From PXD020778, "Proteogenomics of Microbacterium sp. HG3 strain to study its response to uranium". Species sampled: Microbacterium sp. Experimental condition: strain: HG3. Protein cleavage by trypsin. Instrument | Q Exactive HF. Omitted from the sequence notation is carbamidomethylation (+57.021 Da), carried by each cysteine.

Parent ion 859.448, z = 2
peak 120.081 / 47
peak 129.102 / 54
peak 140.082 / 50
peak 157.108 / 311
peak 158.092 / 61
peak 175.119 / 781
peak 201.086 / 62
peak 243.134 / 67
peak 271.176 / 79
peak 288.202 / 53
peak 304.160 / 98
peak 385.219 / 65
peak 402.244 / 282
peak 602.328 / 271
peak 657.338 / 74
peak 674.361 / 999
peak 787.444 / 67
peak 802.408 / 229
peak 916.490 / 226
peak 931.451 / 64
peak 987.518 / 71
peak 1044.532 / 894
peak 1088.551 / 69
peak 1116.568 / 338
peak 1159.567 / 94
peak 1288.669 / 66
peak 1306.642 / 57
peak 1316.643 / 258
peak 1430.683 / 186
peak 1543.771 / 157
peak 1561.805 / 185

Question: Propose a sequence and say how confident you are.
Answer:
  RLAAFDLEAEAENLR [very strong, 99%]

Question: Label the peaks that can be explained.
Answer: 120.081 = immonium F, 157.108 = y1-H2O+, 158.092 = y1-NH3+, 175.119 = y1+, 201.086 = internal EA, 243.134 = internal LE, 271.176 = y2-NH3+, 288.202 = y2+, 385.219 = y3-NH3+, 402.244 = y3+, 602.328 = y5+, 657.338 = b6-NH3+, 674.361 = b6+, 787.444 = b7+, 802.408 = y7+, 916.490 = b8+, 931.451 = y8+, 987.518 = b9+, 1044.532 = y9+, 1116.568 = b10+, 1159.567 = y10+, 1306.642 = y11+, 1316.643 = b12+, 1430.683 = b13+, 1543.771 = b14+, 1561.805 = y14+

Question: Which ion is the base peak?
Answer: Ion: b6+. m/z: 674.361. Corresponds to the first 6 residues (RLAAFD), charge 1+.

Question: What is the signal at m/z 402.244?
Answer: The ion at m/z 402.244 is y3+, corresponding to the last 3 residues (NLR), charge 1+.

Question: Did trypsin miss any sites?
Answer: Missed cleavage count: 1; located after R1.

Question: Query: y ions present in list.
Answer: y1, y2, y3, y5, y7, y8, y9, y10, y11 and y14.